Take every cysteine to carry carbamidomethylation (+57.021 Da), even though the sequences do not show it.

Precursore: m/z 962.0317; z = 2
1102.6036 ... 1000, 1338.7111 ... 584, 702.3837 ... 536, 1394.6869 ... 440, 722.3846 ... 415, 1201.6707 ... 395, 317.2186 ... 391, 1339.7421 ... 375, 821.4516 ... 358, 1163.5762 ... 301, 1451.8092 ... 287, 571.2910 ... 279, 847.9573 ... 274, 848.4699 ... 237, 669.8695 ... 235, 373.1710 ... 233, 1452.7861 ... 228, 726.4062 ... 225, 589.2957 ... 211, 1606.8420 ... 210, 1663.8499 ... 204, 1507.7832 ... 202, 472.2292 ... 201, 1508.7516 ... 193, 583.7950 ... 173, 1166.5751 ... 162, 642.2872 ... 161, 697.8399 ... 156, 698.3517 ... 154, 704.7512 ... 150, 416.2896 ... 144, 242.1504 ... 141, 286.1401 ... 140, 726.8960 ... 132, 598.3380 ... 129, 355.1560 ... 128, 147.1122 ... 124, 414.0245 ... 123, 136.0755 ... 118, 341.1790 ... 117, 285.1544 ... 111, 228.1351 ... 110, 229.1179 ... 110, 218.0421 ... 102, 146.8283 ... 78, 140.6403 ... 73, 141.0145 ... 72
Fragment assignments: y1+ +K = 147.1122; y3+ +GI = 317.2186; y4+ +V = 416.2896; y10+ = 1102.6036; y11+ +V = 1201.6707; y12+ +H = 1338.7111; y12++ = 669.8695; y13+ +L = 1451.8092; y13++ = 726.4062; y16++ +SGV = 847.9573; b2+ +VE = 229.1179; b4+ +SG = 373.1710; b7+ +VLH = 722.3846; b8+ +V = 821.4516; b11+ +SEE = 1166.5751; b11++ = 583.7950; b13+ +VE = 1394.6869; b13++ = 697.8399; b14+ +I = 1507.7832; b15+ +V = 1606.8420; b16+ +G = 1663.8499; b4-H2O+ = 355.1560
What it could be:
1. VESGVLHVSEEVEIVGIK, probability 98%
Modified residues: none; Molecular formula: C85H143N21O29; Calculated mass: 1922.0361 Da; Error: +6.6 ppm; Neutral mass: 1922.049 Da; Residues the ladder does not order: V1-E2, S3-G4, S9-E11, V12-E13

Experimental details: Organisms in this study: Anaerostipes caccae and Pseudoramibacter alactolyticus. Sample conditions: material: cells; time: mid-exponential phase. The digest was prepared with trypsin. Mass spectrometer Q Exactive, fragmentation HCD.